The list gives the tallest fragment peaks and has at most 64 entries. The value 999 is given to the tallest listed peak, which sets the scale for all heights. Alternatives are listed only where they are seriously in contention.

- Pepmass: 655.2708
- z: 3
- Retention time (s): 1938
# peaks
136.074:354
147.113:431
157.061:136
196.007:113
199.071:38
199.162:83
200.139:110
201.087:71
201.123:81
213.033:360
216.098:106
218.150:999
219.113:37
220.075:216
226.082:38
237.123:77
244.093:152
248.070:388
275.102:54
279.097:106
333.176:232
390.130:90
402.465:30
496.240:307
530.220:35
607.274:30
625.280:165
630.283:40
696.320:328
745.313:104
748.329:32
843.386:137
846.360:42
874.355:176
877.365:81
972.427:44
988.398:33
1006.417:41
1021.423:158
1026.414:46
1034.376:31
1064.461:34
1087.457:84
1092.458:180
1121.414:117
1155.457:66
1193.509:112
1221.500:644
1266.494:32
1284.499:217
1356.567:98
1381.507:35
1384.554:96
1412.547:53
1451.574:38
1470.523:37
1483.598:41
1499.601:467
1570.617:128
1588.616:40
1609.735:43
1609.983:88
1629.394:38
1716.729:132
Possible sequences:
- SC(cam)SQEERDEFAEYDAK, 0.99
Mass error: +0.2 ppm | Explained intensity: 50% | Bonds covered: 10 of 15 | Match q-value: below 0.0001 | From protein: Phosphomannomutase (G4VLR0) | Taxon: Schistosoma mansoni | Neutral mass: 1962.791 Da | Order not shown by the fragments: S1-C2, S3-R7
Annotated peaks:
ion	m/z
y(1)	147.113
y(2)	218.150
y(3)	333.176
y(4)	496.240
y(5)	625.280
y(6)	696.320
y(7)	843.386
y(8)	972.427
y(9)	1087.457
y(14)	1716.729
b(2)	248.070
b(9)	1121.414
y(2)-H2O	200.139
y(2)-NH3	201.123
y(5)-H2O	607.274
a(2)	220.075
internal AE	201.087
internal SQ	216.098
internal FA	219.113
internal YD	279.097
internal EERD	530.220
immonium Y	136.074

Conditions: The biological source of the sample is Schistosoma mansoni. Sample details: material: esophageal fragment; time: adult, 45 days after mouse infection. The digestion used trypsin.